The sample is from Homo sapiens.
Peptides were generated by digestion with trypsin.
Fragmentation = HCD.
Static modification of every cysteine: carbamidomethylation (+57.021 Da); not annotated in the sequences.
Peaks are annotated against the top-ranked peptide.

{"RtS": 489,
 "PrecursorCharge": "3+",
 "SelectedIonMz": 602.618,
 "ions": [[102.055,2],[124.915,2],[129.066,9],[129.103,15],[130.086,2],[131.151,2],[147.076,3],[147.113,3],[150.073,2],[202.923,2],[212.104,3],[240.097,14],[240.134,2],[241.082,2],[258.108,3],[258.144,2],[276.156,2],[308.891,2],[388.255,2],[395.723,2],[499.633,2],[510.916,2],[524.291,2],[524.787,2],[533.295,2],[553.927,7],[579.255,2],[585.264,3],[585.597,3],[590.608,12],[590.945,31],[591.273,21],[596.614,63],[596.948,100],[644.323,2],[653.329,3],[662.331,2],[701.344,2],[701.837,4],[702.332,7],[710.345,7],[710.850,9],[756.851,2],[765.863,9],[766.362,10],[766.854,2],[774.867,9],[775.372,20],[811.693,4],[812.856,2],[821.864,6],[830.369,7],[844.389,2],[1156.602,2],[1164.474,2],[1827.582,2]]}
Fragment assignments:
  147.113 y1 +K
  276.156 y2 +E
  533.295 y4 +EK
  662.331 y5 +E
  395.723 y6^2+ +K
  524.291 y8^2+ +KE
  653.329 y10^2+ +EE
  710.345 y11^2+ +N
  774.867 y12^2+ +E
  258.108 b2 +EQ
  765.863 b12^2+
  830.369 b13^2+ +E
  129.103 y1-18
  130.086 y1-17
  258.144 y2-18
  644.323 y5-18
  701.344 y11-18^2+
  701.837 y11-17^2+
  766.362 y12-17^2+
  240.097 b2-18
  241.082 b2-17
  756.851 b12-18^2+
  821.864 b13-17^2+
  102.055 a1
  596.614 parent-18^3+
  596.948 parent-17^3+
  524.787 y8^2+ iso1
  710.850 y11^2+ iso1
Top candidate: EQENEEKEKEEKEK
Probability: 99%
Chemical formula: C73H120N20O33
Bond coverage: 9 of 13
Organism: Homo sapiens
Measured neutral mass: 1804.832 Da
Order not shown by the fragments: E1-Q2, K7-E8, E11-K12